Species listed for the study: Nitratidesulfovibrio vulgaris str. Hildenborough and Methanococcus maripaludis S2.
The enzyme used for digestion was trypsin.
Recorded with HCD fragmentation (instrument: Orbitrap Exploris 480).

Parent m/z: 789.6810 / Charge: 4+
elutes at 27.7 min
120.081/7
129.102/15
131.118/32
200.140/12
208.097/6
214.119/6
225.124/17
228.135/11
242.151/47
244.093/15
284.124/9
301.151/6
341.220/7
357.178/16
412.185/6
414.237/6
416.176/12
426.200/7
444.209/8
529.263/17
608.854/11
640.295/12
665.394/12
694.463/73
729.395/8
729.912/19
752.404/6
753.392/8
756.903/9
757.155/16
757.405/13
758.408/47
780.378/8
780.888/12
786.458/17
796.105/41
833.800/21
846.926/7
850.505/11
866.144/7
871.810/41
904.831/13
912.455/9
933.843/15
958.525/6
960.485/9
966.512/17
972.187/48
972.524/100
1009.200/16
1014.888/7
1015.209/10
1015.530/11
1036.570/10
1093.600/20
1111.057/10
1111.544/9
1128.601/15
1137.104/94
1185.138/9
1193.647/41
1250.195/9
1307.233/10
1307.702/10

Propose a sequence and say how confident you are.
IQDSVNLISNENEKIEIGGRHDPIIVPR (secure)

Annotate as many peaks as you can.
972.52: y26+++ isotope, 1137.10: y20++, 694.46: y6+, 972.19: y26+++, 758.41: y20+++, 242.15: b2+, 796.11: y21+++, 1193.65: y21++, 871.81: y23+++, 833.80: y22+++, 1093.60: y19++, 729.91: y13++, 786.46: y14++, 225.12: b2-NH3+, 357.18: b3+, 933.84: y25+++, 244.09: int QD, 1128.60: y20-NH3++, 904.83: y24+++, 416.18: int DSVN, 200.14: int NL-CO, 665.39: y12++, 640.30: b6-NH3+, 228.14: int NL, 850.51: y15++, 608.85: y11++, 1036.57: y18++, 1307.23: y23++, 1250.20: y22++, 1185.14: y21-NH3++, 753.39: b7-NH3+, 444.21: b4+, 729.40: y19+++, 426.20: b4-H2O+, 1014.89: y27+++, 341.22: int NLI, 414.24: int SVNL, 301.15: int SVN, 214.12: int VN, 752.40: b7-H2O+

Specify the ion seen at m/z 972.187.
m/z 972.187 is labelled y26+++, which refers to the last 26 residues (DSVNLISNENEKIEIGGRHDPIIVPR), charge 3+.

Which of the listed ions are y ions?
y6, y11, y12, y13, y14, y15, y18, y19, y20, y21, y22, y23, y24, y25, y26 and y27.